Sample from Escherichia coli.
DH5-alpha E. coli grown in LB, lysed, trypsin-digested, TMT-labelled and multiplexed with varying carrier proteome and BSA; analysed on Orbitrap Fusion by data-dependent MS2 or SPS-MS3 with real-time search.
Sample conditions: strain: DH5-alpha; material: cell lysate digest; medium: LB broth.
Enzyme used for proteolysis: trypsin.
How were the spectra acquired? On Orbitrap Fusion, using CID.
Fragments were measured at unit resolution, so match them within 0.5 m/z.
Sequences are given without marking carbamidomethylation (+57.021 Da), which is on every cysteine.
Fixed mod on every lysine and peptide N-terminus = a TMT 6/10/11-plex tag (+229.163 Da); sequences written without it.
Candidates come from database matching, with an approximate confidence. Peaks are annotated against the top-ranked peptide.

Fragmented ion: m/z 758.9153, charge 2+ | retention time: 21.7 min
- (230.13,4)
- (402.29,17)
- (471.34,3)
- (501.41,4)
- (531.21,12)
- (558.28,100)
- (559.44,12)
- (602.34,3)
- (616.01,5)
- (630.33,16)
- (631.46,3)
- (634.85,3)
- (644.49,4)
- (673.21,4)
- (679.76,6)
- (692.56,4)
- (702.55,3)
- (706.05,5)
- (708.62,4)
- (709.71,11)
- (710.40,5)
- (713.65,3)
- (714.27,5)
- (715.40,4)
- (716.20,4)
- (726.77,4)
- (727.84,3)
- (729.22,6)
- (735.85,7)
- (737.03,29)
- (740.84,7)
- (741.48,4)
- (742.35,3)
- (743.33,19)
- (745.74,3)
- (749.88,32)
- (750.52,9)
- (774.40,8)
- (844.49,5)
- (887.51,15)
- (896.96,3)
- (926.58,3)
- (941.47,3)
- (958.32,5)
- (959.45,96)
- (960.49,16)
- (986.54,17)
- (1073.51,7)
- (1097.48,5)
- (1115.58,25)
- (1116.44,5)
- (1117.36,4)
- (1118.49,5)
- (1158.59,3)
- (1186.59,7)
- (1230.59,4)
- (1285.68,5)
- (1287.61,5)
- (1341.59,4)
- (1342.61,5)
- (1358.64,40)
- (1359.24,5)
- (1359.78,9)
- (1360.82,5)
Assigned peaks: 501.41 -> y5, 558.28 -> y6, 774.40 -> y8, 887.51 -> y9, 986.54 -> y10, 1115.58 -> y11, 1230.59 -> y12, 402.29 -> b2, 531.21 -> b3, 630.33 -> b4, 743.33 -> b5, 844.49 -> b6, 959.45 -> b7, 1073.51 -> b9, 1186.59 -> b10, 1285.68 -> b11, 1342.61 -> b12, 1097.48 -> y11-18, 941.47 -> b7-18, 602.34 -> a4, 1158.59 -> a10, 749.88 -> prec-18^2, 559.44 -> y6 13C, 631.46 -> b4 13C, 960.49 -> b7 13C, 1116.44 -> y11 13C
Match: GDEVLTN(deam)GGLVGR, near certain
Molecular formula: C61[13C]4H110N17[15N]O23; Precursor mass error: +4.3 ppm; Share of listed intensity explained: 65%; Measured neutral mass: 1515.816 Da; Residues the ladder does not order: none